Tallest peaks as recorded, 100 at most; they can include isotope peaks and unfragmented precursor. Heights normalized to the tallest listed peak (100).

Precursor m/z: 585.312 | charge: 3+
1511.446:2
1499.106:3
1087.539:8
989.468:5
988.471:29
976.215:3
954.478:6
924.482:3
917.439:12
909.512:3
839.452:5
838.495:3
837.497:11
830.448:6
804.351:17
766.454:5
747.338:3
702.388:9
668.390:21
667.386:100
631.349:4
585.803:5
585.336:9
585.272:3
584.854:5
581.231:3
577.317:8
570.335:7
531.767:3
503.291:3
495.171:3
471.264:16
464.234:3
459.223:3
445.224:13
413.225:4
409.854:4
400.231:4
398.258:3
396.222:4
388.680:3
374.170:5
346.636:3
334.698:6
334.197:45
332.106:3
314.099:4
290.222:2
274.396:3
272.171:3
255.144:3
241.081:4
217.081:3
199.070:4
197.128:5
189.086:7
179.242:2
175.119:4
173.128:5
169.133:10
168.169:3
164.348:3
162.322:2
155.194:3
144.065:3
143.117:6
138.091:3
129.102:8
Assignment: KLNDEM(+15.99)GIAVPVAQPR
Estimated probability: 99%
Mods: oxidation on M6; Formula: C75H128N22O24S; Monoisotopic mass: 1752.9193 Da; Bonds covered: 9 of 15; Taxon: Nitrososphaera viennensis; Neutral mass: 1752.914 Da
Labelled peaks:
mz,ion
175.119,y1
272.171,y2
400.231,y3
570.335,y5
667.386,y6
334.197,y6²⁺
766.454,y7
837.497,y8
747.338,b6
374.170,b6²⁺
804.351,b7
917.439,b8
459.223,b8²⁺
988.471,b9
1087.539,b10
255.144,y2-NH3
924.482,b9-CH4SO
169.133,internal VP-CO
197.128,internal VP
396.222,internal PVAQ
334.698,y6²⁺ 13C
668.390,y6 13C
838.495,y8 13C
989.468,b9 13C

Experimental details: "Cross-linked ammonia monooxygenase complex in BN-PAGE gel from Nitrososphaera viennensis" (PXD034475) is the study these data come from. organism=Nitrososphaera viennensis EN76. Sample details: strain: EN76; material: membrane protein complex (ammonia monooxygenase band); treatment: DSSO cross-linking; medium: freshwater medium with ammonium chloride and pyruvate, continuous culture; extract: DDM membrane extract, BN-PAGE band 7. Enzyme used for proteolysis: trypsin. The instrument was Q Exactive HF, and the fragmentation method was HCD.